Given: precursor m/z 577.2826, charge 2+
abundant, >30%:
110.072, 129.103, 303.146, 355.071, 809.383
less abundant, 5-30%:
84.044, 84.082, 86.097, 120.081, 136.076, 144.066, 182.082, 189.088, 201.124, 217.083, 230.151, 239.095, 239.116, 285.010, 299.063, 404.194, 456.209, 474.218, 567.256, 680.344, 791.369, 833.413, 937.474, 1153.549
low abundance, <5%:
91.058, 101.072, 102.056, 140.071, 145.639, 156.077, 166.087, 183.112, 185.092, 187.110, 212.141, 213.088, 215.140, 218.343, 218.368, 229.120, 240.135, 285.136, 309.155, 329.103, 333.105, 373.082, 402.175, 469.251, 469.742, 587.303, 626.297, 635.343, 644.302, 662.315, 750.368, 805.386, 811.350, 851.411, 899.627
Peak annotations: immonium E-18 (84.044), immonium K-17 (84.082), immonium L/I (86.097), immonium E (102.056), immonium H (110.072), immonium F (120.081), immonium Y (136.076), y1 (166.087), a2 (189.088), internal-TK-18 (212.141), b2 (217.083), internal-TK (230.151), internal-TH (239.116), y2-18 (285.136), y2 (303.146), internal-YTH (402.175), y3 (404.194), b4-18 (456.209), b4 (474.218), y4 (567.256), b5 (587.303), y5 (680.344), b6 (750.368), y6-18 (791.369), y6 (809.383), b7-18 (833.413), b7 (851.411), y7 (937.474), precursor (1153.549)
Putative IDs:
1. DTKEIYTHF	99%
Monoisotopic mass: 1152.5451 Da; Matched intensity: 62%; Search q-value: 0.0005

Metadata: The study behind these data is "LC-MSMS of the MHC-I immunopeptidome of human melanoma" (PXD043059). The sample was taken from Homo sapiens. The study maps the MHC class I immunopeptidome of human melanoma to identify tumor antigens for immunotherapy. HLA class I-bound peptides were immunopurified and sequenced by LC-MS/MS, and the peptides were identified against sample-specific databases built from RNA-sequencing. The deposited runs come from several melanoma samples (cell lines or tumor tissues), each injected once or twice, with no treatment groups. The sample: extract: MHC class I immunoprecipitated peptides. The analysis was done without digesting the sample with a protease. Data were collected on orbitrap.